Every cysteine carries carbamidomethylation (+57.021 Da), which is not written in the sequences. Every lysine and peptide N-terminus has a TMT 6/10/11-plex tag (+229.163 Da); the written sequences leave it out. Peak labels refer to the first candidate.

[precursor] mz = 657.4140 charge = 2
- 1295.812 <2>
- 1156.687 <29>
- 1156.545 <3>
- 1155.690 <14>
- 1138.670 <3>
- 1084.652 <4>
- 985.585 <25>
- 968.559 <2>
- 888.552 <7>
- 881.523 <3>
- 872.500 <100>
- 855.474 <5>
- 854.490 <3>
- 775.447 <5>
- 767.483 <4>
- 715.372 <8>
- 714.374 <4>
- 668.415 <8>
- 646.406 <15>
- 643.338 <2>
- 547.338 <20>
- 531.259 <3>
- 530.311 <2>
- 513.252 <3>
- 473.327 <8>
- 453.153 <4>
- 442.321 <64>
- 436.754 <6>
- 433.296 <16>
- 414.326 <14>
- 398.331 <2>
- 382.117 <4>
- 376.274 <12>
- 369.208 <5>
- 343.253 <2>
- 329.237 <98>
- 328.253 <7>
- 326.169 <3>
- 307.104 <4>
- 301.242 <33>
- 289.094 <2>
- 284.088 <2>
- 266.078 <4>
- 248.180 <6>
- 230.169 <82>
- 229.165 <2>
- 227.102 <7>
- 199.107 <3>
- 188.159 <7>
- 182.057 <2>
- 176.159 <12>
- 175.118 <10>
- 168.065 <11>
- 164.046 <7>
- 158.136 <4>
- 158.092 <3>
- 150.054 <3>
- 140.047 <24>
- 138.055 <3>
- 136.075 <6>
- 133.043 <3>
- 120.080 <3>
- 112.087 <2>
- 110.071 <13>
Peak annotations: 872.500 [y6] | 329.237 [b1] | 230.169 [tag ion] | 442.321 [b2] | 301.242 [a1] | 985.585 [y7] | 547.338 [y3] | 433.296 [y2] | 646.406 [y4] | 414.326 [a2] | 376.274 [y1] | 668.415 [b4] | 227.102 [int(PE)] | 436.754 [y6++] | 775.447 [y5] | 855.474 [y6-NH3] | 767.483 [b5] | 854.490 [y6-H2O] | 199.107 [int(PE-CO)] | 326.169 [int(PEV)] | 881.523 [b6] | 530.311 [y3-NH3] | 968.559 [y7-NH3]
Proposed peptides:
- VIPEVNGK 99%
Modified residues: only the fixed ones
Precursor error: +1.1 ppm
Bonds covered: 7 of 7
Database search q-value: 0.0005
Observed mass: 1312.813 Da
Order taken from the database: none

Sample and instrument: The sample material stems from Nematostella vectensis. Experimental condition: material: decellularized mesoglea (extracellular matrix). Enzymatic digestion was performed using trypsin. The mass spectrometer used for acquisition was Q Exactive.